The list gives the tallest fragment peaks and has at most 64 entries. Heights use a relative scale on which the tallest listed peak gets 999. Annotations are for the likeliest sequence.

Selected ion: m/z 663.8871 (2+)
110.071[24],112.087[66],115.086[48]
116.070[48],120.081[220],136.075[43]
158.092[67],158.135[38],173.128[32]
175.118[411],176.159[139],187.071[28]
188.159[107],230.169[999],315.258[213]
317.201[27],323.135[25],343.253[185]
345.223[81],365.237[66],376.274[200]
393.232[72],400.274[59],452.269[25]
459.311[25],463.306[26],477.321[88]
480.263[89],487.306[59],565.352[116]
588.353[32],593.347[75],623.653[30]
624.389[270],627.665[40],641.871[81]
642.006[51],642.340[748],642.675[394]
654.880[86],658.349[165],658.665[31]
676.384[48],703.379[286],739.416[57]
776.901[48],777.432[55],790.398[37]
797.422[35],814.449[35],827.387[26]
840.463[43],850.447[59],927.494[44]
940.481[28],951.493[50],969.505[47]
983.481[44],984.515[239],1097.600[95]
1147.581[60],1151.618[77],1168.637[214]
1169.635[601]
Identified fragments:
- y1, 376.274
- y2, 477.321
- y3, 624.389
- y4, 739.416
- y5, 840.463
- y6, 927.494
- y7, 984.515
- b1, 343.253
- b2, 400.274
- b3, 487.306
- b4, 588.353
- b5, 703.379
- b6, 850.447
- b7, 951.493
- a1, 315.258
- a3, 459.311
- precursor-H2O 2+, 654.880
- imm F, 120.081
- intact tag, 230.169
Possible sequences:
* (tmt)-IGSTDFTK(tmt): very high, 99%
Modifications: a TMT 6/10/11-plex tag on the N-terminus and a TMT 6/10/11-plex tag on K8; Chemical formula: C54[13C]8H101N11[15N]2O18; Calculated mass: 1325.7597 Da; Precursor error: -0.0 ppm; Bonds covered: 7 of 7; Measured neutral mass: 1325.760 Da

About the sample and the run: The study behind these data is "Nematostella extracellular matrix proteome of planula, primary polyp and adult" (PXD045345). The sample is from Nematostella vectensis. The study defines the extracellular matrix proteome (matrisome) of the sea anemone Nematostella vectensis and how it changes across life stages. Decellularized mesoglea from planula larvae (3 dpf), primary polyps (10 dpf) and adults was analysed in biological triplicates by TMT9plex quantitative proteomics with high pH fractionation. The protease here was trypsin. The measurements were made on Q Exactive.